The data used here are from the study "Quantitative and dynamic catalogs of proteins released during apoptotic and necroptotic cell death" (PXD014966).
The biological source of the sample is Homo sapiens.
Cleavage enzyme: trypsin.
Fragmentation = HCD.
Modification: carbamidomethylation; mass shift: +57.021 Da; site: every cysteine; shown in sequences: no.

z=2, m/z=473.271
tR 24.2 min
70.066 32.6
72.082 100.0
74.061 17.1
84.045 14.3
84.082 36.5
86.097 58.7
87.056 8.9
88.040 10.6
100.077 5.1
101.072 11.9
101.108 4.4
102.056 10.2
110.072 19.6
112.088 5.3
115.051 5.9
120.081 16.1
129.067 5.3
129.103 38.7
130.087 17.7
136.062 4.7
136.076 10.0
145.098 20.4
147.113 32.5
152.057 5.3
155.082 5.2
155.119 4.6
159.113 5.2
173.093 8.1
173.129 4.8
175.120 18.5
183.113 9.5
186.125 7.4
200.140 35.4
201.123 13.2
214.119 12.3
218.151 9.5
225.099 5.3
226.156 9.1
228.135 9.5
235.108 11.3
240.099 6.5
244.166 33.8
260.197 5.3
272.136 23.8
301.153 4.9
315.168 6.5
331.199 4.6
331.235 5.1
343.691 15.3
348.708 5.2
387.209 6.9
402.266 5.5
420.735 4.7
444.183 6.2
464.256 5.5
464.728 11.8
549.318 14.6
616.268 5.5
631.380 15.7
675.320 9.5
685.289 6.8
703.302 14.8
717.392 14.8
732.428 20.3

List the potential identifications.
GGVTTQALAK
Probability: 0.99
Close rivals: none in contention

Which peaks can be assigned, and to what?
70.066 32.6 [unknown]
72.082 100.0 [V immonium]
74.061 17.1 [T immonium]
84.045 14.3 [Q-NH3 immonium]
84.082 36.5 [K-NH3 immonium]
86.097 58.7 [L/I immonium]
87.056 8.9 [a2]
88.040 10.6 [unknown]
100.077 5.1 [unknown]
101.072 11.9 [Q immonium]
101.108 4.4 [K immonium]
102.056 10.2 [unknown]
110.072 19.6 [unknown]
112.088 5.3 [unknown]
115.051 5.9 [b2]
120.081 16.1 [unknown]
129.067 5.3 [unknown]
129.103 38.7 [y1-H2O]
130.087 17.7 [y1-NH3]
136.062 4.7 [unknown]
136.076 10.0 [unknown]
145.098 20.4 [unknown]
147.113 32.5 [y1]
152.057 5.3 [unknown]
155.082 5.2 [unknown]
155.119 4.6 [unknown]
159.113 5.2 [unknown]
173.093 8.1 [unknown]
173.129 4.8 [unknown]
175.120 18.5 [unknown]
183.113 9.5 [unknown]
186.125 7.4 [a3]
200.140 35.4 [y2-H2O]
201.123 13.2 [y2-NH3]
214.119 12.3 [b3]
218.151 9.5 [y2]
225.099 5.3 [unknown]
226.156 9.1 [unknown]
228.135 9.5 [unknown]
235.108 11.3 [unknown]
240.099 6.5 [unknown]
244.166 33.8 [unknown]
260.197 5.3 [unknown]
272.136 23.8 [unknown]
301.153 4.9 [TQA internal]
315.168 6.5 [b4]
331.199 4.6 [unknown]
331.235 5.1 [y3]
343.691 15.3 [unknown]
348.708 5.2 [unknown]
387.209 6.9 [unknown]
402.266 5.5 [unknown]
420.735 4.7 [unknown]
444.183 6.2 [unknown]
464.256 5.5 [unknown]
464.728 11.8 [unknown]
549.318 14.6 [unknown]
616.268 5.5 [unknown]
631.380 15.7 [y6]
675.320 9.5 [unknown]
685.289 6.8 [unknown]
703.302 14.8 [unknown]
717.392 14.8 [unknown]
732.428 20.3 [y7]

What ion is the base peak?
m/z 72.082: V immonium, the immonium ion of valine.

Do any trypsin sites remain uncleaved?
Zero.

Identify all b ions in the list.
b2, b3 and b4.

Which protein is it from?
Major centromere autoantigen B (CENPB, P07199), residues 267 to 276.